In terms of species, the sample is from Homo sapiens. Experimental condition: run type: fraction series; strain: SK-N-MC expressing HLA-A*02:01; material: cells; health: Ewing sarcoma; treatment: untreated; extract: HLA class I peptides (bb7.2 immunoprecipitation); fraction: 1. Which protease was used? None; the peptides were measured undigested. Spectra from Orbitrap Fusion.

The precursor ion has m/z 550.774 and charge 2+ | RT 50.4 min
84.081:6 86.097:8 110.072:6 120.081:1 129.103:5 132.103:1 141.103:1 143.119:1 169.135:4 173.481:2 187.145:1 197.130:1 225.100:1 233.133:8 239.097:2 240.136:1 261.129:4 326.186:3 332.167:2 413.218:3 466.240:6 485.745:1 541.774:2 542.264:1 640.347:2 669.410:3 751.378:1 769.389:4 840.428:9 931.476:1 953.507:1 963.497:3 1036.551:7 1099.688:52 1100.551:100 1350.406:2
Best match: M(ox)LAENISHGL (prob. 99%)
Intensity explained: 61%
Bonds covered: 7 of 9
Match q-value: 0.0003
Fragment annotation: 86.097 [immonium L/I] | 110.072 [immonium H] | 132.103 [y1] | 197.130 [b2-CH4SO] | 233.133 [a2] | 261.129 [b2] | 326.186 [y3] | 332.167 [b3] | 413.218 [y4] | 541.774 [p-H2O^2] | 542.264 [p-NH3^2] | 640.347 [y6] | 751.378 [y7-H2O] | 769.389 [y7] | 840.428 [y8] | 953.507 [y9] | 1100.551 [p]